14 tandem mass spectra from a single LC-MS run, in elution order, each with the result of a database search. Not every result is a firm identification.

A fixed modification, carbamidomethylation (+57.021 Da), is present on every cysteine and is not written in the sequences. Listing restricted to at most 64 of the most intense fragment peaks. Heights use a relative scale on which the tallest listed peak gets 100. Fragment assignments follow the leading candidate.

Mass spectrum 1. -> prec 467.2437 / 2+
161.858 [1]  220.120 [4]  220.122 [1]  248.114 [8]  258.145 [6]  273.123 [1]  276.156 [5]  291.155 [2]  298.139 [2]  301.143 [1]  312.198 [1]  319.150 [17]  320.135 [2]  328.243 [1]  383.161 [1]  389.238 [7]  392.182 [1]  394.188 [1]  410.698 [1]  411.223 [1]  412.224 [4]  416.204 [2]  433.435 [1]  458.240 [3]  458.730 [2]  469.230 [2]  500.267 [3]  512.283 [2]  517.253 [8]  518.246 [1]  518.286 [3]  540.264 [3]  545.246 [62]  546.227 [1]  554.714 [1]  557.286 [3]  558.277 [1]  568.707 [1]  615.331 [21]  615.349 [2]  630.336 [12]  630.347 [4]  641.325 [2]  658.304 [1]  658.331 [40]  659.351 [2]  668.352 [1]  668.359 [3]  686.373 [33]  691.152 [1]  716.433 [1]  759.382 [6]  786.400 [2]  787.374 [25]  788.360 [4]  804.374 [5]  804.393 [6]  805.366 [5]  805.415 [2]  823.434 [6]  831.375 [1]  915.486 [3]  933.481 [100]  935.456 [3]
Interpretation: unidentified

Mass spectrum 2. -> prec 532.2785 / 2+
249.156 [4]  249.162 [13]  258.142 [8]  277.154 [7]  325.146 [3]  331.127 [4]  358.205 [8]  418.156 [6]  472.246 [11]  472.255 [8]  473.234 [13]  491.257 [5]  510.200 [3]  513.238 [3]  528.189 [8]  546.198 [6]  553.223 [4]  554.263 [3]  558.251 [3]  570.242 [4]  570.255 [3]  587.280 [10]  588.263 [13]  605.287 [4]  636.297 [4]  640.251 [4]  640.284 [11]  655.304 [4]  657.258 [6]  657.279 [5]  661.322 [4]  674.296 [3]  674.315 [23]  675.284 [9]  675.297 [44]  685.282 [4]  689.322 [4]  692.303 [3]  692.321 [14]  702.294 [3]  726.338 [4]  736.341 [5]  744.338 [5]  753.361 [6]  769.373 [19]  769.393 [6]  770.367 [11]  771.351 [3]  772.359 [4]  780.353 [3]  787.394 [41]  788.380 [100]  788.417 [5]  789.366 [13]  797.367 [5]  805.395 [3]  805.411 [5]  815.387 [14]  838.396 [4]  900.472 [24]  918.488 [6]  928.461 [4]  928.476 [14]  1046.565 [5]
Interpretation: unidentified

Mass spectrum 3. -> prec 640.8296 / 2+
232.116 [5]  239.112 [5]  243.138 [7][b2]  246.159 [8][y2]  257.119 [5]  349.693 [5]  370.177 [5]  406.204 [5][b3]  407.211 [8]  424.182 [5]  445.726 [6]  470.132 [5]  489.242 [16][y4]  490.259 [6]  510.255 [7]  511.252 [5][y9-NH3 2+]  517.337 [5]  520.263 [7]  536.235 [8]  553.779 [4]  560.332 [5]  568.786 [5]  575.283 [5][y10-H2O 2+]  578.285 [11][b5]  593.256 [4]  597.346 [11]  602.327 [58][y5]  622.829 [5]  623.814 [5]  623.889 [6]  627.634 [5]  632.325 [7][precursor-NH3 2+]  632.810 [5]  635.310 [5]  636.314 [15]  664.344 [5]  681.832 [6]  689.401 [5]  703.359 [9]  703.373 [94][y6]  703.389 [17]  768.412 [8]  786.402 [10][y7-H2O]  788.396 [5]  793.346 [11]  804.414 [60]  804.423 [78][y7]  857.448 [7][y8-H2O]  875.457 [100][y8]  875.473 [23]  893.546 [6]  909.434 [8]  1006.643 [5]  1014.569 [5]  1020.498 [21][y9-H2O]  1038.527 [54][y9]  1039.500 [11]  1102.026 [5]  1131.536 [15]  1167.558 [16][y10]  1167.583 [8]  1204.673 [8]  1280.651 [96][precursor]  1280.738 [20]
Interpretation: LEYATTLQ[+0.9840]NAR - toss-up, 60%; alternatively LEYATTLQN[+0.9840]AR - long shot, 35%
The site of the modification is ambiguous.
Source protein: Thiol-activated cytolysin (D1632_04090, A0A3M7LEM4)
Location: 304-314

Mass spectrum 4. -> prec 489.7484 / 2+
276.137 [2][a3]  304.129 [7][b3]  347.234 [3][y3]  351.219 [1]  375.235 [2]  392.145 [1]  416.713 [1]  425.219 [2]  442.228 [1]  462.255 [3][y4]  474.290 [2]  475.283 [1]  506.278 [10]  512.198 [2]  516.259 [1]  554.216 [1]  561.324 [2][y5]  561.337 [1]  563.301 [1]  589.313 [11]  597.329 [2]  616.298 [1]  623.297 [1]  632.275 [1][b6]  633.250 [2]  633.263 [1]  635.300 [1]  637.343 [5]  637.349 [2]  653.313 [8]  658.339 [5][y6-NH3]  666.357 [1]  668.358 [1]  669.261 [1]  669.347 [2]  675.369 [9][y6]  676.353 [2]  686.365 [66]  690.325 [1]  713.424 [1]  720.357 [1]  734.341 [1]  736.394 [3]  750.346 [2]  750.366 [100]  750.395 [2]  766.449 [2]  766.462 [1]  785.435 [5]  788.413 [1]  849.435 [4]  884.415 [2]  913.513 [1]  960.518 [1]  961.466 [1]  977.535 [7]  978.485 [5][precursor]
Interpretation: S[-18.0106]SFNVDLSK - long shot, 20%; alternatively SS[-18.0106]FNVDLSK - long shot, 20%
The site of the modification is ambiguous.

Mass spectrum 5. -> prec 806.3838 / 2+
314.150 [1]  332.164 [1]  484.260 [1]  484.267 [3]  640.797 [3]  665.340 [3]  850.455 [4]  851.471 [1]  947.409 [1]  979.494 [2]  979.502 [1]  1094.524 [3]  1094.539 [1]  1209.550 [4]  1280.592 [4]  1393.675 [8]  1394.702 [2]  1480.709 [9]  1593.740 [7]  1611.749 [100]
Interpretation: unidentified

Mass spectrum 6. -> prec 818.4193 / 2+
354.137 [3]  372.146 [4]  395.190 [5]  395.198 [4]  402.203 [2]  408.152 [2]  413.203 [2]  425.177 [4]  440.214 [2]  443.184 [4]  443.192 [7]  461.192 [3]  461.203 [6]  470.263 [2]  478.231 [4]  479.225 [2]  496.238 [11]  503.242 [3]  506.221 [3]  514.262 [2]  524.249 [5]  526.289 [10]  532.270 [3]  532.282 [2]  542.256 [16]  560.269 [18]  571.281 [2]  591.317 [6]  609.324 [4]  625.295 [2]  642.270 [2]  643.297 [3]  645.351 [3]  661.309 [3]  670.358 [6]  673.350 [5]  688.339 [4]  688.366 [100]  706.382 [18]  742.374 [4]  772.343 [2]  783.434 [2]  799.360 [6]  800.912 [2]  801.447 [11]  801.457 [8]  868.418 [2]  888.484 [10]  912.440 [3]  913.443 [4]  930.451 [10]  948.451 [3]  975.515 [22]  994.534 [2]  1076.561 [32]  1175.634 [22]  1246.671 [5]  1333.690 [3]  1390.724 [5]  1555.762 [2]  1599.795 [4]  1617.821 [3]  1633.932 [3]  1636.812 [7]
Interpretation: none found

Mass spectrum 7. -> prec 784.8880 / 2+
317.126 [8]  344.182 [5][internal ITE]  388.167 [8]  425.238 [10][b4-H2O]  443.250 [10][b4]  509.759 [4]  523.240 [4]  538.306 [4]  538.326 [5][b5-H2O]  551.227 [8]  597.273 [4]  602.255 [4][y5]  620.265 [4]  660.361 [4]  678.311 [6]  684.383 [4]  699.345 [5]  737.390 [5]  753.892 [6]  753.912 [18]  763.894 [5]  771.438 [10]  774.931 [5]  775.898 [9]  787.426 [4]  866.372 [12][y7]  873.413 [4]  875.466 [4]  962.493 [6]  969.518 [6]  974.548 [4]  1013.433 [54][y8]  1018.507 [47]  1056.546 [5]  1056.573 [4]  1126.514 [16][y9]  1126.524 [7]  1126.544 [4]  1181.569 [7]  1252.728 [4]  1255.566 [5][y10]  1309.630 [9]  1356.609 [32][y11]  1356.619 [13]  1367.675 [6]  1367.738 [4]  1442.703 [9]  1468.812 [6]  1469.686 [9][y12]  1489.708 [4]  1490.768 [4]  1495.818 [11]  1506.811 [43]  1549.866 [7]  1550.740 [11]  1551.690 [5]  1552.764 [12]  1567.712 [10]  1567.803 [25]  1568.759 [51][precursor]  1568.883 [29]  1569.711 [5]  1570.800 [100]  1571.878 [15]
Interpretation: VITEIFTYDSQN[-17.0265]R - toss-up, 50%; alternatively VITEIFTYDSQ[-17.0265]NR - long shot, 20%
The site of the modification is ambiguous.

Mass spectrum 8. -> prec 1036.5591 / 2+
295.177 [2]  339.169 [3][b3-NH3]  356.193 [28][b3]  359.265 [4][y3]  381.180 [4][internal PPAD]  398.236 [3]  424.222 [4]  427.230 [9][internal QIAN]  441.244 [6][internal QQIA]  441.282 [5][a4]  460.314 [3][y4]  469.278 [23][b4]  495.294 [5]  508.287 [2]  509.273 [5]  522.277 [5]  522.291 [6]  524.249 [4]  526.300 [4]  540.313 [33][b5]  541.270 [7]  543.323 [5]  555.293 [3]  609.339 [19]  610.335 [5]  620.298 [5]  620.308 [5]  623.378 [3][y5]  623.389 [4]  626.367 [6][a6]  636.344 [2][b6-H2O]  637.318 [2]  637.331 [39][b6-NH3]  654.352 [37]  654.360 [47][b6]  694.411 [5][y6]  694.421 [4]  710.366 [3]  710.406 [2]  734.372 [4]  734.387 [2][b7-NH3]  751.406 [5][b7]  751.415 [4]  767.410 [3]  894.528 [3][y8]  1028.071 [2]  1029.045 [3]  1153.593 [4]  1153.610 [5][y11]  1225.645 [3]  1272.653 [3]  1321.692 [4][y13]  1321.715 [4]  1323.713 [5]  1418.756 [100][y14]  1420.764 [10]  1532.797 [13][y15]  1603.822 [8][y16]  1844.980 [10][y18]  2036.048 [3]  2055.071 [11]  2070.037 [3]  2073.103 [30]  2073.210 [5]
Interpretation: VQQIANPPADGSSIAYTLVK - likely, 75%

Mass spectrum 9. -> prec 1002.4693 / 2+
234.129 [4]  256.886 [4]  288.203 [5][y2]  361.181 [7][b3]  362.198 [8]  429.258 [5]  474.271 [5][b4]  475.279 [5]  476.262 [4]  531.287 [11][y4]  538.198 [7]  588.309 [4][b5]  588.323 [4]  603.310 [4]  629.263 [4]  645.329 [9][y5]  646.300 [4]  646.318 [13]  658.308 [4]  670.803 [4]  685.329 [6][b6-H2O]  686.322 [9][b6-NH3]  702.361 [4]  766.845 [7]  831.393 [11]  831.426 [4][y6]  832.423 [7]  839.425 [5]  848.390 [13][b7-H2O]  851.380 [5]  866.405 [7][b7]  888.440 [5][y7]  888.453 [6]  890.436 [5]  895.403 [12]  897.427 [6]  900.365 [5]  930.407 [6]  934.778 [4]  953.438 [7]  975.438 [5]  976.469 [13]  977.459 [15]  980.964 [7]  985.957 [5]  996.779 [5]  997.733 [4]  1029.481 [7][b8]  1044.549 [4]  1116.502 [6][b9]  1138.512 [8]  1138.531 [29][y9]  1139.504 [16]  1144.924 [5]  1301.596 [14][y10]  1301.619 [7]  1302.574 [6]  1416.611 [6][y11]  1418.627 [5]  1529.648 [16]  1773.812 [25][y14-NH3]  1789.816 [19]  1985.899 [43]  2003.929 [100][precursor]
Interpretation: VNFINN[+0.9840]YYSGWNENIR - very likely, 95%
Modifications: deamidation on N6
Theoretical neutral mass: 2002.9173 Da
Source protein: Alpha/beta hydrolase (D1632_03905, A0A3M7LG72)
Location: 43-58

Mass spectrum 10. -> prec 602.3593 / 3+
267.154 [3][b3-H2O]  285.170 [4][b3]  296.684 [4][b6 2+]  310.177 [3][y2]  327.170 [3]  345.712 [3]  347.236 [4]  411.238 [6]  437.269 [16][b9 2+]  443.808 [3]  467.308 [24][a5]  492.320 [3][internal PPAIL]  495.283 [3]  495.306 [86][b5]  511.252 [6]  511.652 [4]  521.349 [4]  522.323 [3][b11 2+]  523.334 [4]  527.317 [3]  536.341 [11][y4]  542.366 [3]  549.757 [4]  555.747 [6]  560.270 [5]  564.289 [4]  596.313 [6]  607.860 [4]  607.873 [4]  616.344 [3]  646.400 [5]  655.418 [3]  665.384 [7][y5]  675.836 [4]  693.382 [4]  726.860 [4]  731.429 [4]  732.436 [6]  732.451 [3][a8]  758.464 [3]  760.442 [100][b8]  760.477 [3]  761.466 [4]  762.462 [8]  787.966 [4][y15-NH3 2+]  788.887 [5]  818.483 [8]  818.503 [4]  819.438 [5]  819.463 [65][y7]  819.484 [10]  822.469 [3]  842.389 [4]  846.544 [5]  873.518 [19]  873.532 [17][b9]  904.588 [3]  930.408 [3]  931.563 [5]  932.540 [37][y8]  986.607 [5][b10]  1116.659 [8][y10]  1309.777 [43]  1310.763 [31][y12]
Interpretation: RGAPIPPAILGPQ[+0.9840]LLYK - near certain, 98%
Modifications: deamidation on Q13
Theoretical neutral mass: 1804.0611 Da

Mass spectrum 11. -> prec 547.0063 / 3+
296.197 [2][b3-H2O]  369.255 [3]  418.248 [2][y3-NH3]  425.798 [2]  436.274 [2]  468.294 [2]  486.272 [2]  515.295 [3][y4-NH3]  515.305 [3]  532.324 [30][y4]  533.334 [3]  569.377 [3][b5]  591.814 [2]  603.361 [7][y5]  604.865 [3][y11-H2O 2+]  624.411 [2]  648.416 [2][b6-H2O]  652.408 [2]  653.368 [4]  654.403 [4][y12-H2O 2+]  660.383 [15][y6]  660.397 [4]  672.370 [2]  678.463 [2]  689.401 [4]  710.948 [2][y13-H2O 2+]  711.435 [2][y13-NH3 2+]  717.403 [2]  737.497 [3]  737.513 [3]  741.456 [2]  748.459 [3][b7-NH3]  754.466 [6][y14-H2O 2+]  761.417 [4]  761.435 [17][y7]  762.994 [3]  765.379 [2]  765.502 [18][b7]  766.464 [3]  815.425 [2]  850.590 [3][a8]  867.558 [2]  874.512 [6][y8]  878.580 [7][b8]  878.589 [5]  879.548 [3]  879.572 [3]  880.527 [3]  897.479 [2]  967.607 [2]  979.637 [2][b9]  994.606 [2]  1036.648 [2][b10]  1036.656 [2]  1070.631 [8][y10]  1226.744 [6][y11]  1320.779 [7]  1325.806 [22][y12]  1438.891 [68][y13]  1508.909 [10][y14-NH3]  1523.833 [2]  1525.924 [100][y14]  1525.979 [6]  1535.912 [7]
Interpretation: LSLVRPVLTGAPFLR - near certain, 99%
Modifications: none
Theoretical neutral mass: 1637.9981 Da
Source protein: Type IX secretion system protein PorV domain-containing protein (D1631_08170, A0A3M7LDE2)
Location: 24-38

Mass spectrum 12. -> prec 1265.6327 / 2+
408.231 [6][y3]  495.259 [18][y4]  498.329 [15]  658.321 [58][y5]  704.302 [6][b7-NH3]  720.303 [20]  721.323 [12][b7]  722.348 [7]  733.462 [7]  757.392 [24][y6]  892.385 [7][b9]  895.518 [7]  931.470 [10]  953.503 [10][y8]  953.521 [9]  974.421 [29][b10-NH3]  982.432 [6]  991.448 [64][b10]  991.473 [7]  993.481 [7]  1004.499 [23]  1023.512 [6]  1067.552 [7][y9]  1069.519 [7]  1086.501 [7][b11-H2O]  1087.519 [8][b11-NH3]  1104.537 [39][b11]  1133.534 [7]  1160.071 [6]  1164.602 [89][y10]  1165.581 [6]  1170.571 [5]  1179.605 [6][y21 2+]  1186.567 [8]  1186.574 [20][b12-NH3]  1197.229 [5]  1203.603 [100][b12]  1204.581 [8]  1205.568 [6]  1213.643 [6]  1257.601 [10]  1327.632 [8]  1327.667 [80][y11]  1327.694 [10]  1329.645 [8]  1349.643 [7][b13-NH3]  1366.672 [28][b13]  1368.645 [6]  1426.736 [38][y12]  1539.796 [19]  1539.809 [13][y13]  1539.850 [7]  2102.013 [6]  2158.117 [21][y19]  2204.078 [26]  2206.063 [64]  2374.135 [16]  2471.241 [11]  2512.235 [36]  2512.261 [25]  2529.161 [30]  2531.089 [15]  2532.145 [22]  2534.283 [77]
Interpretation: GDVTSNFGNVLVYPNPVVYSNFK - near certain, 99%
Modifications: none
Theoretical neutral mass: 2529.2540 Da

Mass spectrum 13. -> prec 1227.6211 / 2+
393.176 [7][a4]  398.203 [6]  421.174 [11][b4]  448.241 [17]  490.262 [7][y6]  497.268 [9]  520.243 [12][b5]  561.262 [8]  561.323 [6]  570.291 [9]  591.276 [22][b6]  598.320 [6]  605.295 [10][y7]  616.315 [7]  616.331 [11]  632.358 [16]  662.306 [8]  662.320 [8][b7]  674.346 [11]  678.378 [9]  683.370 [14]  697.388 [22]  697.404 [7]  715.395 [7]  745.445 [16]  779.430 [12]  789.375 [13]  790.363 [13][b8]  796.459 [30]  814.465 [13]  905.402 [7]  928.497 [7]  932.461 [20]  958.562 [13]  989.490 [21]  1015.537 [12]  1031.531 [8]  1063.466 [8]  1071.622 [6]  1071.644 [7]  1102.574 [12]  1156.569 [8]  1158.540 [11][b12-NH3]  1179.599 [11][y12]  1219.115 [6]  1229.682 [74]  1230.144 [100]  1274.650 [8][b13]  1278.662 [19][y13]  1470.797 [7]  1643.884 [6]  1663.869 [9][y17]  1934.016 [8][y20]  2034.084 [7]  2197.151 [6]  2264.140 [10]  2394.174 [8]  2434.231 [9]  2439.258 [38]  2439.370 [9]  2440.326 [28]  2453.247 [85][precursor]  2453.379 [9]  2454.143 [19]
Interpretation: DAAYVAAQNGTIVFVNTLDGSAAGK isolated at M+1 - toss-up, 55%; alternatively DAAYVAAQN[+0.9840]GTIVFVNTLDGSAAGK - long shot, 25%; alternatively DAAYVAAQ[+0.9840]NGTIVFVNTLDGSAAGK - long shot, 10%

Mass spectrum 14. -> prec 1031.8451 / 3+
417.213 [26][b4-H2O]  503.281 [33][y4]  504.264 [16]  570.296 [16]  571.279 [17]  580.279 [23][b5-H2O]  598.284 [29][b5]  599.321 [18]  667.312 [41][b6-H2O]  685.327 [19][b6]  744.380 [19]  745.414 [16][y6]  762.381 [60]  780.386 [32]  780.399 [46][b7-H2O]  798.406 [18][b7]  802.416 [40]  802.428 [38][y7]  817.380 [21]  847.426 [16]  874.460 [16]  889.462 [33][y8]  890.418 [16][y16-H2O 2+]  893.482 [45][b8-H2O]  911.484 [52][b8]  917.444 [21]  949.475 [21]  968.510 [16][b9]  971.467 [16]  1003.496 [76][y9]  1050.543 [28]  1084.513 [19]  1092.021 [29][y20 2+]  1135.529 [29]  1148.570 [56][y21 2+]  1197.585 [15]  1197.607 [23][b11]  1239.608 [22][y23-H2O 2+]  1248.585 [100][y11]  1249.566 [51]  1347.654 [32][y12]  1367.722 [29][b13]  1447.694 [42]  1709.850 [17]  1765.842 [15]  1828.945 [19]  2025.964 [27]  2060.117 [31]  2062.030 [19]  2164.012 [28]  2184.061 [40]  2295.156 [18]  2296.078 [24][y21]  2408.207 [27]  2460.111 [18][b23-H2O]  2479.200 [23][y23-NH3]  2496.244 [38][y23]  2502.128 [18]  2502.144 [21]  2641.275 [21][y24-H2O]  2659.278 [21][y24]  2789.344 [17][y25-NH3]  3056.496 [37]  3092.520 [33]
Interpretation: SVTFYSILGTQVAN[+0.9840]YTVNMNSGEINIEK - likely, 70%; alternatively SVTFYSILGTQVANYTVNMNSGEINIEK isolated at M+1 - long shot, 15%

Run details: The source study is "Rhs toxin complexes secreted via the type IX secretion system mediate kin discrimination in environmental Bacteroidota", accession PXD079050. This sample is of Chryseobacterium nematophagum origin. The proteins had been digested by trypsin. Instrument | timsTOF HT.